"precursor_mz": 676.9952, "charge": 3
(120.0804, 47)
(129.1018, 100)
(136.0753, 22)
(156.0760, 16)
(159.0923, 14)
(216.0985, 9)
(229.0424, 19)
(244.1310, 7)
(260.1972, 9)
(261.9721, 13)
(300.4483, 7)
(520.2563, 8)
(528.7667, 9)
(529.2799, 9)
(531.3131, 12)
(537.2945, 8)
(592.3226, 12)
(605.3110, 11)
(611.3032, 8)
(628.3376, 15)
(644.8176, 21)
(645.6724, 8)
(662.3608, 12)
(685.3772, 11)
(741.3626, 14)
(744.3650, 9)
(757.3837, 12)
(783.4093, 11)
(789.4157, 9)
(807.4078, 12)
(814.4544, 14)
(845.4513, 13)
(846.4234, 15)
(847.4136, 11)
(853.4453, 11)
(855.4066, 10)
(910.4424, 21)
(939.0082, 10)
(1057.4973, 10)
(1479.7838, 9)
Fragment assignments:
  260.1972 y2 +IK
  531.3131 y5 +AAE
  662.3608 y6 +M
  910.4424 y8 +M[Oxidation]T
  1057.4973 y9 +F
  529.2799 b5
  628.3376 b6 +V
  757.3837 b7 +E
  129.1018 y1-H2O
  520.2563 y9-H2O²⁺
  611.3032 b6-NH3
  120.0804 immonium F
Candidates, best first:
- KNATNVEQSFM[Oxidation]TMAAEIK - fair, 75%
- KNATNVEQSFMTM[Oxidation]AAEIK - speculative, 15%
Source protein: Ras-related protein Rab-1A (RAB1A, P62820); Residues: 156-173; Taxon: Homo sapiens; Measured neutral mass: 2027.964 Da

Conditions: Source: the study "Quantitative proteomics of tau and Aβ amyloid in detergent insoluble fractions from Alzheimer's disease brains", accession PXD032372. Derived from Homo sapiens. Sample conditions: material: frontal cortex; clinical group: Alzheimer's disease. Digestion enzyme: Lys-N. MS instrument: Orbitrap Eclipse | fragmentation: HCD.